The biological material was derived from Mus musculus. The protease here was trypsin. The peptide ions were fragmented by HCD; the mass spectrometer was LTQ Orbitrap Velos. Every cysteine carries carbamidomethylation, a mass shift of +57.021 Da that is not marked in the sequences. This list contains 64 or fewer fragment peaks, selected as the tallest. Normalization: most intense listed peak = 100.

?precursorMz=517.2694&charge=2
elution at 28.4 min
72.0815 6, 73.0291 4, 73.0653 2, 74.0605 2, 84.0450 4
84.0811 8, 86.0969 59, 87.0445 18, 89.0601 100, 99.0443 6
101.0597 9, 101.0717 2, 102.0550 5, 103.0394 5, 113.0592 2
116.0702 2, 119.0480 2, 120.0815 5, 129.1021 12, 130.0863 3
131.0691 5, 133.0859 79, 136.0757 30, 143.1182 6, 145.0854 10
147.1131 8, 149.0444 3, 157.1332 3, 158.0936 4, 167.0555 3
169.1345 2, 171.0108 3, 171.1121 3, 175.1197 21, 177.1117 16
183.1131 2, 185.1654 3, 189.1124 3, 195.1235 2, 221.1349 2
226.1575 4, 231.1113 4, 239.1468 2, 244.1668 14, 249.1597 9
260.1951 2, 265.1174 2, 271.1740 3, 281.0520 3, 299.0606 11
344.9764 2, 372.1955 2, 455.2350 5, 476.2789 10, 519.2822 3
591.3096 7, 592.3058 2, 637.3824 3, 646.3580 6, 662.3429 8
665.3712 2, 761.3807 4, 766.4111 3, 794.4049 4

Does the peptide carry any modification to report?
Yes, namely cyclisation to pyroglutamate on the N-terminus.

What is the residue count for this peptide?
The peptide is 9 residues long.

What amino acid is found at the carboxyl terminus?
Arginine (R)

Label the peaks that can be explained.
175.1197 is y(1) +R; 476.2789 is y(4) +STL; 591.3096 is y(5) +D; 662.3429 is y(6) +A; 372.1955 is b(3) +(pyro)-QFI; 158.0936 is y(1)-NH3; 271.1740 is y(2)-NH3; 84.0450 is a(1); 231.1113 is a(2); 74.0605 is imm(T); 86.0969 is imm(L/I); 101.0717 is imm(Q); 120.0815 is imm(F)

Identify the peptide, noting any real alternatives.
(pyro)-QFIADSTLR
Est. probability: 98%

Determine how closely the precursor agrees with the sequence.
That is an error of +0.2 ppm, since the calculated m/z is 517.2693.

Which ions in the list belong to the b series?
b3.

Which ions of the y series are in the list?
y1, y4, y5 and y6.

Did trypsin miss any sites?
It has none.